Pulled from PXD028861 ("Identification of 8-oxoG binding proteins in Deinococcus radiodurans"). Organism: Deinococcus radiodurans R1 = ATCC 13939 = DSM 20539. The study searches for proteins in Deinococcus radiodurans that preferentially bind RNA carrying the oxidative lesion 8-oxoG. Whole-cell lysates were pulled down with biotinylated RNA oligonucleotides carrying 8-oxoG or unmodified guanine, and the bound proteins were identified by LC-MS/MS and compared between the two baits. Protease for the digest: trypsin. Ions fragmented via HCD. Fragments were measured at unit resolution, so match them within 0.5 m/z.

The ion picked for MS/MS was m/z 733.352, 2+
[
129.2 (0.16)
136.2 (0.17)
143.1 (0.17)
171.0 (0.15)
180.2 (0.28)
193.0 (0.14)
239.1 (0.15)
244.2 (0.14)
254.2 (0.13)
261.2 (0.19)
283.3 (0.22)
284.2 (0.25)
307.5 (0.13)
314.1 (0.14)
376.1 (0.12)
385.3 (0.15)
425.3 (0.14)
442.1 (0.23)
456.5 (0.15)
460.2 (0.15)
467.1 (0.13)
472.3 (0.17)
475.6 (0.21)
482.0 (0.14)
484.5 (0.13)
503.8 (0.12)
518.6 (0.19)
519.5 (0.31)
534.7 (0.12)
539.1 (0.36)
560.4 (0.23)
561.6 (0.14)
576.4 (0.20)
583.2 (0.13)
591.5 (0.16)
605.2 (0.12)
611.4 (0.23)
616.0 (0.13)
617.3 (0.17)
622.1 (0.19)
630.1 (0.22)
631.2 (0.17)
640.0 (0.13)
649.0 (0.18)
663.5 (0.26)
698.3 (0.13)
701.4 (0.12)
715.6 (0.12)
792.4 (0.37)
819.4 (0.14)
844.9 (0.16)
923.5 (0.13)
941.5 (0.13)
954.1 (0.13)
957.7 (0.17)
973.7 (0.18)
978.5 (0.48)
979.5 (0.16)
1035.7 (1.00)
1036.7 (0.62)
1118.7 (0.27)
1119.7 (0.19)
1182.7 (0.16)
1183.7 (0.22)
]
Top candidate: AVLM(ox)GGEESGGLSSR (secure)
Modifications: oxidation on M4; Formula: C58H100N18O24S; Theoretical neutral mass: 1464.6879 Da; Backbone bonds with an ion: 8 of 14; Taxon: Deinococcus radiodurans; Observed mass: 1464.689 Da
Explained peaks: [(143.1, "a2+"), (171.0, "b2+"), (244.2, "y2-H2O+"), (284.2, "b3+"), (518.6, "y11++"), (519.5, "y5+"), (576.4, "y6+"), (663.5, "y7+"), (792.4, "y8+"), (978.5, "y10+"), (979.5, "y10+ M+1"), (1035.7, "y11+"), (1036.7, "y11+ M+1"), (1182.7, "y12+")]